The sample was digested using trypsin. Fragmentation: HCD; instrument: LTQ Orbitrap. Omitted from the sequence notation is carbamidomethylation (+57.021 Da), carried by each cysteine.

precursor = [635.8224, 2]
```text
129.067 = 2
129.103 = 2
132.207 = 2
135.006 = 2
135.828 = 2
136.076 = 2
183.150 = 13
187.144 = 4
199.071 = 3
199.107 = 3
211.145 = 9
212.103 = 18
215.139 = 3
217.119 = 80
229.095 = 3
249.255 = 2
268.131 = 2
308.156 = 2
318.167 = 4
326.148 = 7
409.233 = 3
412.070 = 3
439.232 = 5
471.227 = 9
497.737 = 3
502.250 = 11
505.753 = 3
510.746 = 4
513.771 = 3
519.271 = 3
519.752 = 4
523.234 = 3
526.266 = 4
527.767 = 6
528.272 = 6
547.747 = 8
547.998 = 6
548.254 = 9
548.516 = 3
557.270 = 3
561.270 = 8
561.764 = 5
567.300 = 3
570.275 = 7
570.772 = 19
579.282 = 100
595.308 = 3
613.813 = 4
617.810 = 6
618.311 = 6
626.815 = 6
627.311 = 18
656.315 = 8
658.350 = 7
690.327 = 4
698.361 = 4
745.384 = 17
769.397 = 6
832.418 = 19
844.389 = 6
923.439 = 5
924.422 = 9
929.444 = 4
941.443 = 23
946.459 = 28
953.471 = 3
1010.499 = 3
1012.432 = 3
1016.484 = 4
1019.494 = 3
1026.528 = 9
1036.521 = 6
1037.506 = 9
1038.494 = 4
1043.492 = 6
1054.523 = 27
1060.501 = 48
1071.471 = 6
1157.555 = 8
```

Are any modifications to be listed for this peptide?
Nope.

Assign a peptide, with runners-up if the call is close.
* LPNNSSRPSTPT (confidence 0.99)

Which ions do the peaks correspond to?
183.150 [a2], 199.107 [y2-H2O], 211.145 [b2], 212.103 [internal-PN], 217.119 [y2], 229.095 [internal-NN], 308.156 [b3-NH3], 318.167 [y3], 326.148 [internal-PNN], 439.232 [b4], 502.250 [y5], 526.266 [b5], 527.767 [b10++], 528.272 [b10++ iso1], 570.275 [y11-H2O++], 570.772 [y11-NH3++], 579.282 [y11++], 626.815 [precursor-H2O++], 627.311 [precursor-NH3++], 656.315 [internal-PNNSSR], 658.350 [y6], 745.384 [y7], 769.397 [b7], 832.418 [y8], 929.444 [y9-NH3], 946.459 [y9], 953.471 [b9], 1026.528 [a10], 1036.521 [b10-H2O], 1037.506 [b10-NH3], 1054.523 [b10], 1060.501 [y10], 1157.555 [y11]

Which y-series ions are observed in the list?
y2, y3, y5, y6, y7, y8, y9, y10 and y11.